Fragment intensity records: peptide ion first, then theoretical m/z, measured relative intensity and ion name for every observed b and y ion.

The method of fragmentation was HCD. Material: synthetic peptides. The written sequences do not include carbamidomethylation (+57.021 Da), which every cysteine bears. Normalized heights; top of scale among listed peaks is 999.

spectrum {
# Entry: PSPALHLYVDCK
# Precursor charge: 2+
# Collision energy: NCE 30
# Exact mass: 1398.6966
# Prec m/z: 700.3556
mass               RelativeIntensity  assignment
--------------------------------------------------------
147.11             60                 y(1)
185.09             140                b(2)
307.14             559                y(2)
353.18             110                b(4)
422.17             110                y(3)
466.27             80                 b(5)
467.73             50                 y(7)(2+)
521.24             80                 y(4)
524.27             60                 y(8)(2+)
559.79             30                 y(9)(2+)
603.32             80                 b(6)
608.31             999                y(10)(2+)
651.83             270                y(11)(2+)
684.30             200                y(5)
716.41             90                 b(7)
797.39             200                y(6)
879.47             50                 b(8)
934.45             320                y(7)
978.54             60                 b(9)
1047.53            90                 y(8)
1093.57            150                b(10)
1118.57            60                 y(9)
1215.62            210                y(10)
1253.60            30                 b(11)
1302.65            30                 y(11)
}

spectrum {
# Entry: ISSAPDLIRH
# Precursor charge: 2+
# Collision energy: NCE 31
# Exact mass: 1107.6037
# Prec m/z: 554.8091
mass               RelativeIntensity  assignment
--------------------------------------------------------
156.08             200                y(1)
201.12             230                b(2)
288.16             80                 b(3)
312.18             60                 y(2)
359.19             40                 b(4)
375.72             589                y(6)(2+)
411.24             130                y(7)(2+)
425.26             50                 y(3)
454.75             100                y(8)(2+)
498.27             170                y(9)(2+)
538.35             140                y(4)
653.37             70                 y(5)
750.43             999                y(6)
821.46             110                y(7)
908.49             350                y(8)
953.54             40                 b(9)
995.53             280                y(9)
}

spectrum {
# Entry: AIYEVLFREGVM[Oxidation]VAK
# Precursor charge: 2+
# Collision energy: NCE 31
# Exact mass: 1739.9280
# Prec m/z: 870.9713
mass               RelativeIntensity  assignment
--------------------------------------------------------
147.11             949                y(1)
185.13             609                b(2)
218.15             989                y(2)
317.22             440                y(3)
348.19             390                b(3)
464.25             180                y(4)
477.23             999                b(4)
576.30             649                b(5)
639.35             190                b(11)(2+)
689.39             220                b(6)
778.91             679                y(13)(2+)
905.49             140                y(8)
992.56             210                b(8)
1052.56            519                y(9)
1165.64            490                y(10)
1264.71            160                y(11)
1277.69            420                b(11)
1424.72            190                b(12)
}

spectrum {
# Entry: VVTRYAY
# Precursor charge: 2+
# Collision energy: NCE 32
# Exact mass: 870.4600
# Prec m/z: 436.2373
mass               RelativeIntensity  assignment
--------------------------------------------------------
182.08             120                y(1)
199.14             70                 b(2)
253.12             20                 y(2)
456.29             40                 b(4)
572.28             40                 y(4)
619.36             30                 b(5)
673.33             999                y(5)
690.39             50                 b(6)
772.40             380                y(6)
}

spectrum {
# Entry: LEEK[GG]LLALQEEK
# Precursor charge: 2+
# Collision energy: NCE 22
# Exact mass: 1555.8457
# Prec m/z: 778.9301
mass               RelativeIntensity  assignment
--------------------------------------------------------
147.11             170                y(1)
243.13             230                b(2)
276.16             130                y(2)
372.18             190                b(3)
405.20             300                y(3)
533.26             460                y(4)
614.31             410                b(4)
646.34             490                y(5)
657.87             769                y(10)(2+)
717.38             999                y(6)
722.39             410                y(11)(2+)
727.40             579                b(5)
830.46             749                y(7)
840.48             659                b(6)
911.52             390                b(7)
943.55             589                y(8)
1024.60            360                b(8)
1152.66            190                b(9)
1185.68            270                y(9)
1281.70            140                b(10)
1314.73            220                y(10)
1410.75            190                b(11)
}

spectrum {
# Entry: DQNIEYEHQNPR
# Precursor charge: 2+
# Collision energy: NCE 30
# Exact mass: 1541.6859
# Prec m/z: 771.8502
mass               RelativeIntensity  assignment
--------------------------------------------------------
175.12             60                 y(1)
244.09             849                b(2)
272.17             320                y(2)
358.14             729                b(3)
386.21             230                y(3)
471.22             210                b(4)
472.22             80                 y(7)(2+)
514.27             290                y(4)
536.74             50                 y(8)(2+)
593.29             100                y(9)(2+)
600.26             100                b(5)
650.31             170                y(10)(2+)
651.33             609                y(5)
714.34             70                 y(11)(2+)
763.33             280                b(6)
780.37             420                y(6)
892.37             30                 b(7)
943.44             699                y(7)
1029.43            60                 b(8)
1072.48            999                y(8)
1157.49            50                 b(9)
1185.56            210                y(9)
1271.53            70                 b(10)
1299.61            180                y(10)
}

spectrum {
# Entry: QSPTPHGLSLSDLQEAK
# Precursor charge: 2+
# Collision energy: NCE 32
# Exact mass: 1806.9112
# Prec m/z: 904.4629
mass               RelativeIntensity  assignment
--------------------------------------------------------
147.11             207                y(1)
216.10             207                b(2)
218.15             482                y(2)
313.15             69                 b(3)
347.19             276                y(3)
475.25             172                y(4)
588.34             379                y(5)
649.34             207                y(12)(2+)
697.87             999                y(13)(2+)
703.36             69                 y(6)
748.39             69                 y(14)(2+)
790.39             276                y(7)
796.92             586                y(15)(2+)
840.43             207                y(16)(2+)
903.48             69                 y(8)
990.51             413                y(9)
1103.59            103                y(10)
1160.62            655                y(11)
1220.59            69                 b(12)
1297.67            172                y(12)
1333.67            69                 b(13)
1394.73            517                y(13)
}

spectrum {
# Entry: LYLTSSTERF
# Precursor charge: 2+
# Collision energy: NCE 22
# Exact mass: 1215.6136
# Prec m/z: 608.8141
mass               RelativeIntensity  assignment
--------------------------------------------------------
277.15             899                b(2)
322.19             20                 y(2)
390.24             250                b(3)
451.23             30                 y(3)
470.74             140                y(8)(2+)
491.29             130                b(4)
526.27             70                 b(9)(2+)
552.28             140                y(4)
578.32             20                 b(5)
639.31             190                y(5)
726.34             460                y(6)
827.39             849                y(7)
940.47             999                y(8)
1051.54            20                 b(9)
1103.54            100                y(9)
}

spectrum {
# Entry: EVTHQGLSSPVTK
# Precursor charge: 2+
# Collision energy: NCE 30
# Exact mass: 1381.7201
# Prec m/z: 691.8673
mass               RelativeIntensity  assignment
--------------------------------------------------------
147.11             300                y(1)
229.12             180                b(2)
248.16             999                y(2)
444.28             659                y(4)
467.22             300                b(4)
518.76             100                b(10)(2+)
527.29             949                y(10)(2+)
531.31             150                y(5)
577.81             649                y(11)(2+)
595.28             529                b(5)
618.35             340                y(6)
627.35             160                y(12)(2+)
765.39             220                b(7)
788.45             969                y(8)
852.42             120                b(8)
916.51             569                y(9)
939.45             230                b(9)
1053.57            230                y(10)
1135.57            330                b(11)
1154.62            140                y(11)
}

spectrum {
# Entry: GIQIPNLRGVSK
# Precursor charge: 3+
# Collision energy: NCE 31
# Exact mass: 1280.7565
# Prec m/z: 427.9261
mass               RelativeIntensity  assignment
--------------------------------------------------------
147.11             60                 y(1)
171.11             170                b(2)
234.14             70                 y(2)
299.17             120                b(3)
387.24             20                 y(7)(2+)
390.23             20                 y(4)
435.76             999                y(8)(2+)
492.30             170                y(9)(2+)
546.34             20                 y(5)
556.33             50                 y(10)(2+)
659.42             40                 y(6)
773.46             100                y(7)
870.52             709                y(8)
}

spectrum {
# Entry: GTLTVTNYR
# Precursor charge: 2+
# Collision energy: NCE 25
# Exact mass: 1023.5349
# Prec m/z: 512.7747
mass               RelativeIntensity  assignment
--------------------------------------------------------
159.08             100                b(2)
175.12             30                 y(1)
272.16             60                 b(3)
326.67             30                 y(5)(2+)
338.18             50                 y(2)
373.21             180                b(4)
377.20             40                 y(6)(2+)
433.74             250                y(7)(2+)
452.23             150                y(3)
472.28             50                 b(5)
553.27             969                y(4)
652.34             729                y(5)
753.39             999                y(6)
866.47             190                y(7)
}